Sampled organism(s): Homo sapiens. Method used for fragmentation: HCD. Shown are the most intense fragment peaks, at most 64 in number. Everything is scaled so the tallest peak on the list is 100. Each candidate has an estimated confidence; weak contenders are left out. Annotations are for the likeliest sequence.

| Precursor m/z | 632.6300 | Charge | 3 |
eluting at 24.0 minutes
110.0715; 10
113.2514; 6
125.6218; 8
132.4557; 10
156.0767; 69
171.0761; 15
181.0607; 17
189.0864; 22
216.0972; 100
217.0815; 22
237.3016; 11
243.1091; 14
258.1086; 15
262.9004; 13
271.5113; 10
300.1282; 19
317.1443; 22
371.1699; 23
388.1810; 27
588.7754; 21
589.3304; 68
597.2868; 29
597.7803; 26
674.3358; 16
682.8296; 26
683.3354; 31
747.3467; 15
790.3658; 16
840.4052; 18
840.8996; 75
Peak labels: 110.0715: immonium H, 156.0767: y(1), 171.0761: internal-TS-H2O, 189.0864: internal-TS, 216.0972: b(2), 243.1091: y(2), 258.1086: internal-Q[+0.9840]AG, 300.1282: y(3), 317.1443: b(3), 371.1699: y(4), 388.1810: internal-TSQA, 588.7754: y(12)-H2O^2, 597.7803: y(12)^2, 682.8296: y(14)^2, 683.3354: y(14)^2 13C, 790.3658: y(16)^2, 840.8996: y(17)^2
Sequences that fit:
* SQTSQAVTGGHTQIQ[+0.9840]AGSH: tentative, 45%
* SQTSQAVTGGHTQ[+0.9840]IQAGSH: tentative, 40%
* SQTSQ[+0.9840]AVTGGHTQIQAGSH: doubtful, 5%
The site of the modification is ambiguous.
Neutral mass: 1894.868 Da